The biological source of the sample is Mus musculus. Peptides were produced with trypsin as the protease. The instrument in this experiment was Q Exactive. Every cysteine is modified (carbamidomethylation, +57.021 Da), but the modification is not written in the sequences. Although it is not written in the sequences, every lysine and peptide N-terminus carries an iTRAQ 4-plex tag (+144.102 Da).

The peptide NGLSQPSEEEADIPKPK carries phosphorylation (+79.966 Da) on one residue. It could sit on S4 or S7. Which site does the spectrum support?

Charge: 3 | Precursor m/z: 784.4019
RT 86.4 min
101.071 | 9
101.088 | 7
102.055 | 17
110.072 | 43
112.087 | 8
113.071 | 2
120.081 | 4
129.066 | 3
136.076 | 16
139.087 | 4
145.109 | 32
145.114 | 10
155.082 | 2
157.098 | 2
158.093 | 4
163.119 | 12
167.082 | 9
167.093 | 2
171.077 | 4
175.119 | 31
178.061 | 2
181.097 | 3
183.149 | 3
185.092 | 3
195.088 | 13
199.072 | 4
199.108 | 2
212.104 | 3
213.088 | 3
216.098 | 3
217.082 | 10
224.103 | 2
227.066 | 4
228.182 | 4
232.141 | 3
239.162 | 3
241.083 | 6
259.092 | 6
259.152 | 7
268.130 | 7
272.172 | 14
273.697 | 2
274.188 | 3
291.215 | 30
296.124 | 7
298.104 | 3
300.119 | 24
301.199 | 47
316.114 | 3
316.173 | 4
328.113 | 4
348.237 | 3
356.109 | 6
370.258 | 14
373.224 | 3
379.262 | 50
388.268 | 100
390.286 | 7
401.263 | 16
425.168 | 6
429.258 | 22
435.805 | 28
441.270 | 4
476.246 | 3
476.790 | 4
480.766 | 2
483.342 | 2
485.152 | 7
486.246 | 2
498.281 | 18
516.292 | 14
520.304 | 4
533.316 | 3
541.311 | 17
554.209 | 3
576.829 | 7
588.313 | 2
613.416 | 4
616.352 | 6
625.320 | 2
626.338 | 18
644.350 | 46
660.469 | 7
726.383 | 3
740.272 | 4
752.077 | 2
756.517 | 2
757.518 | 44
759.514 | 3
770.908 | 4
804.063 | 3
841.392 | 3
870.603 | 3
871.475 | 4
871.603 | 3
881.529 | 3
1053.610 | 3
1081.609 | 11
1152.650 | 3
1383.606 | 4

S7 is the site: NGLSQPS[+79.9663]EEEADIPKPK. A modification at S7 accounts for b(4) at 516.292 and b(5) at 644.350, whereas one at S4 does not.

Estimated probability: 99%
Peak identities:
291.215	y(1)
388.268	y(2)
660.469	y(3)
757.518	y(4)
379.262	y(4)++
870.603	y(5)
435.805	y(5)++
259.152	b(1)
316.173	b(2)
429.258	b(3)
516.292	b(4)
644.350	b(5)
274.188	y(1)-NH3
370.258	y(2)-H2O
498.281	b(4)-H2O
626.338	b(5)-H2O
1383.606	b(12)-H3PO4
401.263	a(3)
616.352	a(5)
216.098	internal-SQ
241.083	internal-EE-H2O
259.092	internal-EE
298.104	internal-EAD-H2O
316.114	internal-EAD
483.342	internal-IPK
101.071	Imm-Q
102.055	Imm-E
145.109	cleaved tag
871.603	y(5) iso1